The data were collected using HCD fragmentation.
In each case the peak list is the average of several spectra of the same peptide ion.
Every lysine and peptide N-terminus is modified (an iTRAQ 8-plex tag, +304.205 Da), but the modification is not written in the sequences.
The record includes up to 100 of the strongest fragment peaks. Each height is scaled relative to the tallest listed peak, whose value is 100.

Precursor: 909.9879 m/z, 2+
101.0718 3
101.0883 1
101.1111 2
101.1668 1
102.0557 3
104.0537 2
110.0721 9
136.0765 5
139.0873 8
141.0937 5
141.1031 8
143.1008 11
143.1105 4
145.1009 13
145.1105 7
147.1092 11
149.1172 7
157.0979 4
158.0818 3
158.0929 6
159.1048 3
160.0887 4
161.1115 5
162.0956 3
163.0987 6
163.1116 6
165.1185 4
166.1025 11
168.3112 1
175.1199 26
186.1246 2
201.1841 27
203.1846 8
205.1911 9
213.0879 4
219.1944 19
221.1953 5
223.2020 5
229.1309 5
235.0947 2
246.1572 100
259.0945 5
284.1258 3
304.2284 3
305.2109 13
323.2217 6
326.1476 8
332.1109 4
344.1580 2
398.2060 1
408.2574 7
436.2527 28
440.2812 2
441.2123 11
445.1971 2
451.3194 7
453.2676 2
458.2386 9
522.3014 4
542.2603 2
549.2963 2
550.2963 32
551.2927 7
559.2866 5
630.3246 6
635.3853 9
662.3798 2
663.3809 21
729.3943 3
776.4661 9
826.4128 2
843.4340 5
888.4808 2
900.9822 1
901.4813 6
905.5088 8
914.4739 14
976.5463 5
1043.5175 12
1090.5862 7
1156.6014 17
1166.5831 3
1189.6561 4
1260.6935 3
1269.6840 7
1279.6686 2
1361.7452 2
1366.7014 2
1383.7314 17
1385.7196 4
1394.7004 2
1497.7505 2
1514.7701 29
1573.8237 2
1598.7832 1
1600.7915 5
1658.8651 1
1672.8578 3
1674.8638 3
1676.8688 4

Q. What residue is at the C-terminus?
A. Arginine, i.e. R.

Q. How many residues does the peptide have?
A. Number of residues: 14.

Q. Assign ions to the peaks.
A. y(1) +R 175.1199; y(2) +A 246.1572; y(4) +PD 458.2386; y(5) +T 559.2866; y(6) +A 630.3246; y(7) +V 729.3943; y(8) +N 843.4340; y(9) +A 914.4739; y(10) +E 1043.5175; y(11) +I 1156.6014; y(12) +I 1269.6840; y(13) +N 1383.7314; b(1) +M 436.2527; b(2) +N 550.2963; b(3) +I 663.3809; b(4) +I 776.4661; b(5) +E 905.5088; b(6) +A 976.5463; b(7) +N 1090.5862; b(8) +V 1189.6561; b(9) +A 1260.6935; b(10) +T 1361.7452; b(12) +PD 1573.8237; y(1)-NH3 158.0929; y(2)-NH3 229.1309; y(3)-NH3 344.1580; y(4)-NH3 441.2123; y(5)-NH3 542.2603; y(8)-NH3 826.4128; y(13)-NH3 1366.7014; b(5)-NH3 888.4808; a(1) 408.2574; a(2) 522.3014; a(3) 635.3853; p-H2O(2+) 900.9822; p-NH3(2+) 901.4813; internal PD 213.0879; internal PDA 284.1258; immonium E 102.0557; immonium M 104.0537; cleaved tag 305.2109; b(2) isotope 551.2927

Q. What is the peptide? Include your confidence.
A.
1) MNIIEANVATPDAR (0.99)

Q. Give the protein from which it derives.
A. 6,7-dimethyl-8-ribityllumazine synthase (ribE, P61714), residues 1 to 14.